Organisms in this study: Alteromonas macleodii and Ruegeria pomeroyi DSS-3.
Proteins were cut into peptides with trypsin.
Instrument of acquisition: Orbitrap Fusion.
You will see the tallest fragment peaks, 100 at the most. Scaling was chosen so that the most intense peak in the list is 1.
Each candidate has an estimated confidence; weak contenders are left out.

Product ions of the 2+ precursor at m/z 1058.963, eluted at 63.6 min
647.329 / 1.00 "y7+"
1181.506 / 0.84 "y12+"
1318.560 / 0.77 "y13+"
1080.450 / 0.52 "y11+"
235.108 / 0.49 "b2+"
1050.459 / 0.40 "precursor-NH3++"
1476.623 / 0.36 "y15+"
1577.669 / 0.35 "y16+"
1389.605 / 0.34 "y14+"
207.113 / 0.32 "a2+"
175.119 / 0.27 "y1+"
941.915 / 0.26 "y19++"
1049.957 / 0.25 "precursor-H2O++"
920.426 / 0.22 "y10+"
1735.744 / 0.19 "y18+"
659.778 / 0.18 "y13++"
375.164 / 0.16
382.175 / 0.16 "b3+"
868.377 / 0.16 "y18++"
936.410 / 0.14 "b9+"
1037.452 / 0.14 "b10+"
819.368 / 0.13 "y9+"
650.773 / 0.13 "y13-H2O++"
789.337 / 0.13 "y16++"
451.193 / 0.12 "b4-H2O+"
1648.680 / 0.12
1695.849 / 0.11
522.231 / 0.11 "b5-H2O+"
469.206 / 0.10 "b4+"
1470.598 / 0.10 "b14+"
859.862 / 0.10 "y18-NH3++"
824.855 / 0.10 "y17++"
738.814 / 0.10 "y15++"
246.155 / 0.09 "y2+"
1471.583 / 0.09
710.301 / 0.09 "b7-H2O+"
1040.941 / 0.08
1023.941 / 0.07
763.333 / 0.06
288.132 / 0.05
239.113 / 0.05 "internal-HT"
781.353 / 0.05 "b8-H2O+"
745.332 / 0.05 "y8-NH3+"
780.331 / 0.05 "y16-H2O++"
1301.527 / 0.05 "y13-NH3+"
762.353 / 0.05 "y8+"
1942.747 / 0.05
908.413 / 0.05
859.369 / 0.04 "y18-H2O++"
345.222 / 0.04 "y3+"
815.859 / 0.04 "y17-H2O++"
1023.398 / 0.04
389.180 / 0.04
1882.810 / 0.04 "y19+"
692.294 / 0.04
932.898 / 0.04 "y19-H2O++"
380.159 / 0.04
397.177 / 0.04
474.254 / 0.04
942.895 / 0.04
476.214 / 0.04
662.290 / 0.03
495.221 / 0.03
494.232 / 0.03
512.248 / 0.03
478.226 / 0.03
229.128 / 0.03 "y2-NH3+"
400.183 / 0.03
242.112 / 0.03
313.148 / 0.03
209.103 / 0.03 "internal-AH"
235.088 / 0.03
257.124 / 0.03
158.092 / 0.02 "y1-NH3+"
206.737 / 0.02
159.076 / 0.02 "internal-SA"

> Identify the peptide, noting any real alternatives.
AYFSATSAHTC[Carbamidomethyl]TGDGGGMVAR (0.99)

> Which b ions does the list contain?
b2, b3, b4, b9, b10 and b14.

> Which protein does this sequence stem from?
Succinate dehydrogenase flavoprotein subunit (sdhA, Q5LXE8, Ruegeria pomeroyi), residues 212 to 232.

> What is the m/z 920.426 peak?
The ion observed at m/z 920.426 is y10+. It represents the last 10 residues (TGDGGGMVAR), charge 1+.